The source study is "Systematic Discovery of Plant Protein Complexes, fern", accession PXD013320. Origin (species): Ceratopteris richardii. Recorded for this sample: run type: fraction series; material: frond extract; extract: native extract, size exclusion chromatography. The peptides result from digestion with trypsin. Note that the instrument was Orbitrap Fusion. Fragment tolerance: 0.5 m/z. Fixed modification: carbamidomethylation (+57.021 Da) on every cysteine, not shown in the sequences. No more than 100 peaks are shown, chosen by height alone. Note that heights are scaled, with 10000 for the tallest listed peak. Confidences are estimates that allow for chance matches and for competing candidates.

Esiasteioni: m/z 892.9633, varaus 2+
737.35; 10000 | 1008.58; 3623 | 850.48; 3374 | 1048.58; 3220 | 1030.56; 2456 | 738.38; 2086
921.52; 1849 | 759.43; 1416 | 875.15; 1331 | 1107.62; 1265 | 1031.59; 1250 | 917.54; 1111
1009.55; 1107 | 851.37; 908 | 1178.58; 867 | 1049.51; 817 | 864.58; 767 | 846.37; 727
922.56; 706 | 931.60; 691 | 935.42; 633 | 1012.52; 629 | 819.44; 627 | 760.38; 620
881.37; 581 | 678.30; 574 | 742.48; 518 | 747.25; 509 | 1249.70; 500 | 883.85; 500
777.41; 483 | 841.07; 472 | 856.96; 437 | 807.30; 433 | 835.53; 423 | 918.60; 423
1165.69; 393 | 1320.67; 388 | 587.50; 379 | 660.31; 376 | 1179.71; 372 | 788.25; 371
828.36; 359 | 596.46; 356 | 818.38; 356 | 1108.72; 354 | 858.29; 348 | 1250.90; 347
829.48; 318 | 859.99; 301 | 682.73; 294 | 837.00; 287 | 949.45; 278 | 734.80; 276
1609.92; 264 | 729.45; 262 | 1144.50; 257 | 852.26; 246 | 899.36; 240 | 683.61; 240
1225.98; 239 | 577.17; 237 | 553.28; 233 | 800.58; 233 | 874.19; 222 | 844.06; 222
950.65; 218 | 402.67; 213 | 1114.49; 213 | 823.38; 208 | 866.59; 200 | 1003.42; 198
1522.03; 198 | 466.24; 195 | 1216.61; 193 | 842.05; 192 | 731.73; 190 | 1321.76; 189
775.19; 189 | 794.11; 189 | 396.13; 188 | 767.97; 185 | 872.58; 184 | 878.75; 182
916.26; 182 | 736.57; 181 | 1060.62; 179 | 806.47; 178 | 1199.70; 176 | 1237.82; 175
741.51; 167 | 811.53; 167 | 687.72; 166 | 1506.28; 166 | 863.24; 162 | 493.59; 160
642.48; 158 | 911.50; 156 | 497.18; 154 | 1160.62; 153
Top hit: YTTVAAAVSAIPSSFSGR
Assignment confidence: very high, 99%
Molecular formula: C79H125N21O26; Matched intensity: 67%; Cleavages seen: 10 of 17
Annotation: 466.24: y4, 553.28: y5, 660.31: b7-H2O, 678.30: b7, 737.35: y7, 738.38: y7 M+1, 759.43: b8-H2O, 760.38: b8-H2O M+1, 777.41: b8, 850.48: y8, 851.37: y8 M+1, 864.58: b9, 917.54: b10-H2O, 918.60: b10-H2O M+1, 921.52: y9, 922.56: y9 M+1, 935.42: b10, 1008.58: y10, 1009.55: y10 M+1, 1030.56: b11-H2O, 1031.59: b11-H2O M+1, 1048.58: b11, 1049.51: b11 M+1, 1107.62: y11, 1108.72: y11 M+1, 1178.58: y12, 1179.71: y12 M+1, 1249.70: y13, 1320.67: y14, 1321.76: y14 M+1